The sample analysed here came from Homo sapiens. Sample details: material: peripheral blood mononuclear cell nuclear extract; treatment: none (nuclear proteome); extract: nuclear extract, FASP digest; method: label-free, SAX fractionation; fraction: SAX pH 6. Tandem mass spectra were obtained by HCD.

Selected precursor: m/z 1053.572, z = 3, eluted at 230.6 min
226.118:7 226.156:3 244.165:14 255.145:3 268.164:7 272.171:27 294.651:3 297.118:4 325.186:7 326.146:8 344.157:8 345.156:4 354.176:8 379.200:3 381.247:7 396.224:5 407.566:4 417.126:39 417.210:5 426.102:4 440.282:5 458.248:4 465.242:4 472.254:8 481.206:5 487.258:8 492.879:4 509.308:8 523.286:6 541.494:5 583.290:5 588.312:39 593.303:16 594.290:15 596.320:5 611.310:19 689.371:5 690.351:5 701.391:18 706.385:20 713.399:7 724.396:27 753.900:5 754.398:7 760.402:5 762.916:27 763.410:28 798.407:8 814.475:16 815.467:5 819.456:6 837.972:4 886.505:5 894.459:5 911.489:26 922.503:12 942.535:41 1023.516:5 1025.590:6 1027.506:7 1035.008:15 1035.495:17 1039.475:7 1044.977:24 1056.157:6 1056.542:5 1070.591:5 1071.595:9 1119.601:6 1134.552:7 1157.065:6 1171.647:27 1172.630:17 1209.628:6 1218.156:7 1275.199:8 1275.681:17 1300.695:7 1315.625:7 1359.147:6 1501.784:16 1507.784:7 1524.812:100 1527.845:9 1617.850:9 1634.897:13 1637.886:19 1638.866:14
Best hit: QSQPGLLPTPNLFQLPQQTQGALLTSQPR [0.99]
Modifications: none
Elemental formula: C140H228N40O43
Calculated mass: 3157.6884 Da
Intensity explained: 60%
Precursor neutral mass: 3157.694 Da
Ion assignments: 272.17 = y2+; 487.26 = y4+; 588.31 = y5+; 701.39 = y6+; 814.48 = y7+; 942.54 = y9+; 1070.59 = y10+; 1171.65 = y11+; 1524.81 = y14+; 762.92 = y14++; 1637.89 = y15+; 819.46 = y15++; 1218.16 = y22++; 344.16 = b3+; 611.31 = b6+; 724.40 = b7+; 922.50 = b9+; 1634.90 = b15+; 255.15 = y2-NH3+; 1507.78 = y14-NH3+; 753.90 = y14-H2O++; 754.40 = y14-NH3++; 1209.63 = y22-NH3++; 326.15 = b3-H2O+; 481.21 = b5-NH3+; 593.30 = b6-H2O+; 594.29 = b6-NH3+; 706.39 = b7-H2O+; 1617.85 = b15-NH3+; 226.12 = QP internal; 268.16 = PGL internal; 325.19 = PNL internal; 354.18 = PQQ internal; 381.25 = PGLL internal; 396.22 = QPGL internal; 472.25 = PNLF internal; 523.29 = PTPNL internal; 713.40 = PNLFQL internal; 763.41 = y14++ iso1